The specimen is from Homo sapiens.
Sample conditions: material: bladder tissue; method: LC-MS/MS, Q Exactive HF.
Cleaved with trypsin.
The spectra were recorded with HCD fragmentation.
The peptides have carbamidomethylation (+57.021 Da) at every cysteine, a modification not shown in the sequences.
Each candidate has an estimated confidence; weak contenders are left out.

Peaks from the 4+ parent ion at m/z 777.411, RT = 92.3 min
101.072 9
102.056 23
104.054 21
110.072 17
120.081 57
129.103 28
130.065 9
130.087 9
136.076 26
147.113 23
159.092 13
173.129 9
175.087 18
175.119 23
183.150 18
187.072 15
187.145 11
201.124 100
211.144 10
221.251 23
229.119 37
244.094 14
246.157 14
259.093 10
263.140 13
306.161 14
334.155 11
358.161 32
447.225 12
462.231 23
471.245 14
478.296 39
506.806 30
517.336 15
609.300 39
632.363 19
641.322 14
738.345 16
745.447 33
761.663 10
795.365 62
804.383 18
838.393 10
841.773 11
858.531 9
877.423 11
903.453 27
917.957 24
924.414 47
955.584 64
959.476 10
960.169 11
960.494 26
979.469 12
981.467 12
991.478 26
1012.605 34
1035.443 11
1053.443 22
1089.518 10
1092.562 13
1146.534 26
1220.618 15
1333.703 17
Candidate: DIEIIHEELQLKDEEM[Oxidation]IGPIIDKLEK
Assignment confidence: 0.99
Calculated monoisotopic mass: 3105.6155 Da; Intensity explained: 52%; Bonds covered: 17 of 25; Source protein: Obg-like ATPase 1 (OLA1, Q9NTK5); Organism: Homo sapiens; Order not fixed by the main ion series: D1-I2, H6-E8, K12-E15, K23-E25
Peak labels: 101.072 -> immonium Q; 102.056 -> immonium E; 104.054 -> immonium M; 110.072 -> immonium H; 129.103 -> y1-H2O; 130.087 -> y1-NH3; 147.113 -> y1; 183.150 -> internal PI-CO; 201.124 -> a2; 211.144 -> internal PI; 229.119 -> b2; 259.093 -> internal EE; 358.161 -> b3; 471.245 -> b4; 478.296 -> y8^2+; 506.806 -> y9^2+; 517.336 -> y4; 632.363 -> y5; 745.447 -> y6; 841.773 -> y21^3+; 858.531 -> y7; 917.957 -> b15^2+; 955.584 -> y8; 960.169 -> y24^3+; 979.469 -> b8; 991.478 -> b16^2+; 1012.605 -> y9; 1092.562 -> b9; 1220.618 -> b10; 1333.703 -> b11